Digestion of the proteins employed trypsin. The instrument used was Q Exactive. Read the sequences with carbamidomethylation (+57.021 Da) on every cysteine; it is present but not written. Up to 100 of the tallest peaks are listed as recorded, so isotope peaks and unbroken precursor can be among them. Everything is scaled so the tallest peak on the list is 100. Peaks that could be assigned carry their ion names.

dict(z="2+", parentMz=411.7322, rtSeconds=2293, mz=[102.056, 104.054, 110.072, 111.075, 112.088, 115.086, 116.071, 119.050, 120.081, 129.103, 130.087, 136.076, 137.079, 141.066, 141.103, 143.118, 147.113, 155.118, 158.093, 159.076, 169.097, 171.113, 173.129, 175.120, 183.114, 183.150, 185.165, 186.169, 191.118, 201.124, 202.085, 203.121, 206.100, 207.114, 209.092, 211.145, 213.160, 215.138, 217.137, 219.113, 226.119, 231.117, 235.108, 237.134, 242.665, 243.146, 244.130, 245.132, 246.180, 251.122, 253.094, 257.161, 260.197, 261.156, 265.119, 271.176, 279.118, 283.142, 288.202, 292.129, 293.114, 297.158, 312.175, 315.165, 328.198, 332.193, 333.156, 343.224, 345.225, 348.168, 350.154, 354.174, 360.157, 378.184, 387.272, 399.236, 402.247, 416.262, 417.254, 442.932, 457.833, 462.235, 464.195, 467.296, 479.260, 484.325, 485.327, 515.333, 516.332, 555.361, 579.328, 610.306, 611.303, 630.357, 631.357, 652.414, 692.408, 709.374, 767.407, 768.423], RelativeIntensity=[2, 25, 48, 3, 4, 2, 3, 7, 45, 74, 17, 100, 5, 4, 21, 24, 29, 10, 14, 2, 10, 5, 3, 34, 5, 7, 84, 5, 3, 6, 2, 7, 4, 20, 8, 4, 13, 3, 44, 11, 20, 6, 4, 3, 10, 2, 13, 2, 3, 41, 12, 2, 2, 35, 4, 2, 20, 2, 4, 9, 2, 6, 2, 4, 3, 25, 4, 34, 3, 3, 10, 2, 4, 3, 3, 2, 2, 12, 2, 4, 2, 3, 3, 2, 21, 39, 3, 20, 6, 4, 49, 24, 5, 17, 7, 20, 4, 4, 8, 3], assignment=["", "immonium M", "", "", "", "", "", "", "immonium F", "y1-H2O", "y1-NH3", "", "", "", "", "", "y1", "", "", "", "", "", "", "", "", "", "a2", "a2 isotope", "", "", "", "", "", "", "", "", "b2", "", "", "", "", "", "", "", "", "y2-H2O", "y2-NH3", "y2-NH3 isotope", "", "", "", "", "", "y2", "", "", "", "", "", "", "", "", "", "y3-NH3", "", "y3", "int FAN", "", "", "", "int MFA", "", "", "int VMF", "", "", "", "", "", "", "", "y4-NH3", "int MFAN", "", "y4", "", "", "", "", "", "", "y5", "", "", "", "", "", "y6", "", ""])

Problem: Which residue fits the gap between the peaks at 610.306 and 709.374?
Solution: The interval measures 99.068 and matches valine (V), residue mass 99.068.

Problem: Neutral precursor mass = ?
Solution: It comes to 821.450 Da, via (m/z − 1.00728) × 2.

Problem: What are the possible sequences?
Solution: LVMFANK (prob. 99%)
Further peaks fit a co-eluting peptide: AYEVHDLGIGR/3 at m/z 410.55, with y1 (175.120); b2 (235.108); y3 (345.225); y4 (402.247); y5 (515.333); y6 (630.357)